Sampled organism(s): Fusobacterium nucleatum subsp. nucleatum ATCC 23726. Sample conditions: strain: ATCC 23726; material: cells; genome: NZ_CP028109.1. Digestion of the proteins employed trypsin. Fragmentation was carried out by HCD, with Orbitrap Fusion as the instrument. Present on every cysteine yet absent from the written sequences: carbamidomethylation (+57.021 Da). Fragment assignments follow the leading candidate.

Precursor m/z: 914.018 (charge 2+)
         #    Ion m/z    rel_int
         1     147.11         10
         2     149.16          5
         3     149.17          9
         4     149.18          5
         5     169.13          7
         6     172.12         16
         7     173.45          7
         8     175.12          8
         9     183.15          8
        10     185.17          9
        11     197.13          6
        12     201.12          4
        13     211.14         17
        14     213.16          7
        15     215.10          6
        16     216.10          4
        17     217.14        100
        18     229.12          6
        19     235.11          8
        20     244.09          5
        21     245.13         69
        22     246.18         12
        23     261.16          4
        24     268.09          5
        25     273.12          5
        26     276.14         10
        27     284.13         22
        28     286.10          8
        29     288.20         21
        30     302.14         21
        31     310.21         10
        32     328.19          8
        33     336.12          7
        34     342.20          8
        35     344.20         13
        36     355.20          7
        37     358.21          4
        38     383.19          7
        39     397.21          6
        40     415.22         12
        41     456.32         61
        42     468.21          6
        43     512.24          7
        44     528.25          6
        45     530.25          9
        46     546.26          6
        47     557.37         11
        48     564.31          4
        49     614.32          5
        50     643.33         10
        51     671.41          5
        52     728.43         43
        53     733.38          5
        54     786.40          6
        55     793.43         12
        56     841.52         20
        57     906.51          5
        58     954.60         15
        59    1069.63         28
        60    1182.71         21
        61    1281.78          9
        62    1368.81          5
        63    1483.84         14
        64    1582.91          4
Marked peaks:
m/z 147.11: y1
m/z 183.15: PL-CO internal
m/z 185.17: LV-CO internal
m/z 201.12: ID-CO internal
m/z 211.14: PL internal
m/z 213.16: LV internal
m/z 215.10: VN[Deamidated] internal
m/z 216.10: NT internal
m/z 217.14: a2
m/z 229.12: ID internal
m/z 245.13: b2
m/z 246.18: y2
m/z 273.12: GNT internal
m/z 284.13: VN[Deamidated]S-H2O internal
m/z 302.14: VN[Deamidated]S internal
m/z 310.21: PLV internal
m/z 328.19: LVN[Deamidated] internal
m/z 342.20: IDL internal
m/z 344.20: b3
m/z 415.22: LVN[Deamidated]S internal
m/z 456.32: y4
m/z 528.25: b5-H2O
m/z 546.26: b5
m/z 557.37: y5
m/z 671.41: y6
m/z 728.43: y7
m/z 841.52: y8
m/z 954.60: y9
m/z 1069.63: y10
m/z 1182.71: y11
m/z 1281.78: y12
m/z 1368.81: y13
m/z 1483.84: y14
m/z 1582.91: y15
Suggested sequence: MLVN[Deamidated]SVIDLIGNTPLVK
Confidence: 0.99
PTMs: deamidation on N4; Matched intensity: 73%; Bond coverage: 14 of 16; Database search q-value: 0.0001; Neutral mass: 1826.021 Da; Stretches of unproven order: M1-L2, P14-L15